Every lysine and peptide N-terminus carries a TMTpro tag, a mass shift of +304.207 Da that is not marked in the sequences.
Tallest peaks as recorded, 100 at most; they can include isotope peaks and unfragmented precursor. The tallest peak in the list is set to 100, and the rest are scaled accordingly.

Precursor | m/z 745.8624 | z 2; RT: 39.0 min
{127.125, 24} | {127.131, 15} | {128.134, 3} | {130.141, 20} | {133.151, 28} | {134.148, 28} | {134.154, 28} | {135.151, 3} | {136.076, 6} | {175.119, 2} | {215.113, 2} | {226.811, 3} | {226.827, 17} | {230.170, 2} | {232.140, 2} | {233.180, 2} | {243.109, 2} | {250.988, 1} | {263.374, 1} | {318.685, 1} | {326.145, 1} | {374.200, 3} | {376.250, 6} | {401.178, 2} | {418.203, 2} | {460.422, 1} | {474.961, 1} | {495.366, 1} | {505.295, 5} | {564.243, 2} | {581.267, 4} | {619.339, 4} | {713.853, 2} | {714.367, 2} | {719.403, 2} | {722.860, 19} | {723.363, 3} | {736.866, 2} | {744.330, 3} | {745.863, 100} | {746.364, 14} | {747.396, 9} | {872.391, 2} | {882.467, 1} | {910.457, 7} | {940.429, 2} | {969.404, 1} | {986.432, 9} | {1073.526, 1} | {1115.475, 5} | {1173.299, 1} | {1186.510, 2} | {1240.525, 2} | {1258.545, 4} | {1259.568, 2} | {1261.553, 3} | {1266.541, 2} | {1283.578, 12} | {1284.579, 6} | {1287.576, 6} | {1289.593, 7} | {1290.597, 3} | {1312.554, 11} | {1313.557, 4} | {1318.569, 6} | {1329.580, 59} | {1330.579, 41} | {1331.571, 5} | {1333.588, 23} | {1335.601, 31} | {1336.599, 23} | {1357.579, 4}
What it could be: {"AENQYYGT[+27.9949]GR": "very likely"}
Mods: formylation on T8 | Molecular formula: C58[13C]7H96N16[15N]2O22 | Calculated monoisotopic mass: 1489.7122 Da | Precursor error: -1.3 ppm | Precursor neutral mass: 1489.710 Da
Annotation:
ion	m/z
y1	175.12
y2	232.14
y4	418.20
y5	581.27
y7	872.39
y8	986.43
y9	1115.48
b1	376.25
b2	505.30
b3	619.34
b5	910.46
b6	1073.53
y2-NH3	215.11
y4-NH3	401.18
y5-NH3	564.24
y8-NH3	969.40
a5	882.47
precursor(2+)	745.86
imm. Y	136.08
reporter	127.13
reporter	127.13
reporter	128.13
reporter	130.14
reporter	133.15
reporter	134.15
reporter	134.15
reporter	135.15
precursor(2+) 13C	746.36

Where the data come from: The protease used was trypsin. MS/MS acquired on Orbitrap Fusion Lumos.